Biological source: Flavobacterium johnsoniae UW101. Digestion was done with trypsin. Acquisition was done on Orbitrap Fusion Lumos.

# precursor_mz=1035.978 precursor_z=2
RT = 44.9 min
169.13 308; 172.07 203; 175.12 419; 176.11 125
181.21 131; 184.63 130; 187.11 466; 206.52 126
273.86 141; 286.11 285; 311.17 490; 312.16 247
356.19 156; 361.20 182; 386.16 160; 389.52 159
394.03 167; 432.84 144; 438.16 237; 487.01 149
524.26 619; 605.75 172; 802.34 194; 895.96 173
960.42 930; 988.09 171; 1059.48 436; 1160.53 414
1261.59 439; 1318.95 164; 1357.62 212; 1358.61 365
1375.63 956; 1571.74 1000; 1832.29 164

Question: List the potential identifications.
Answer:
* DVNGNPVNTTVSAYDYWR (near certain, 99%)

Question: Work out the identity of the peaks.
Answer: 172.07 is int NG, 175.12 is y1+, 187.11 is a2+, 286.11 is int NGN, 311.17 is int NPV, 361.20 is y2+, 386.16 is b4+, 524.26 is y3+, 802.34 is y5+, 960.42 is y7+, 1059.48 is y8+, 1160.53 is y9+, 1261.59 is y10+, 1357.62 is y11-H2O+, 1358.61 is y11-NH3+, 1375.63 is y11+, 1571.74 is y13+

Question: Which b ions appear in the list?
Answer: b4.

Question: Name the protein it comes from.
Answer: SusC-like TonB-dependent receptor (Fjoh_2711, A5FGE4), residues 923 to 940.

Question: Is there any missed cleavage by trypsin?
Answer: It has none.